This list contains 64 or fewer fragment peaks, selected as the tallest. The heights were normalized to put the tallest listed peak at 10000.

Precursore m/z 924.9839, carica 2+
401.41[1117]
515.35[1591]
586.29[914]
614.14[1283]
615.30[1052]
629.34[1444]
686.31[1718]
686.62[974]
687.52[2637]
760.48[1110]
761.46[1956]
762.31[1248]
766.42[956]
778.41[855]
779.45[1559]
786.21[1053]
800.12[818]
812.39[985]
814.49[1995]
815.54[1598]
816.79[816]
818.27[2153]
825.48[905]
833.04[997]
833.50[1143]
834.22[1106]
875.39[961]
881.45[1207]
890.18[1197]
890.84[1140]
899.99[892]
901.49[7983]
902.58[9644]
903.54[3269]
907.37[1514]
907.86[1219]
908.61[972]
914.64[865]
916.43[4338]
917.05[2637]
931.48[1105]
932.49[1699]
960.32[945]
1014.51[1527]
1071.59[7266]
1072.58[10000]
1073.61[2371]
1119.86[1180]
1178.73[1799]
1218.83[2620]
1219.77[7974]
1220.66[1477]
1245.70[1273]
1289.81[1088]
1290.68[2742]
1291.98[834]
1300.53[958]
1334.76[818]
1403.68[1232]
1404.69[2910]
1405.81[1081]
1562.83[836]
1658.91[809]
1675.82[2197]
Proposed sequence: LAGGFNAFGLSQGNNLIR
How sure: 99%
Modified residues: none
Elemental formula: C82H129N25O24
Cleavages seen: 11 of 17
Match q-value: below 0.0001
Organism: Prymnesium parvum
Neutral mass: 1847.953 Da
Explained peaks: {"y3": 401.41, "y4": 515.35, "y5": 629.34, "y6": 686.31, "y7": 814.49, "y8": 901.49, "y9": 1014.51, "y10": 1071.59, "y12": 1289.81, "y13": 1403.68, "y16(2+)": 833.04, "b8": 778.41, "b14": 1334.76, "b8-18": 760.48, "b8-17": 761.46, "b10-17": 931.48, "b8-17 13C": 762.31}

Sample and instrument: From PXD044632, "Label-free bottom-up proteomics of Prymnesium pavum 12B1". The sample material stems from Prymnesium parvum. Conditions of this sample: strain: 12B1; material: lyophilized cell pellet; extract: tryptic peptides (urea/SDS lysate). Enzymatic digestion was performed using trypsin. Spectra from Orbitrap Fusion, fragmentation method CID. Fragment tolerance: 0.5 m/z.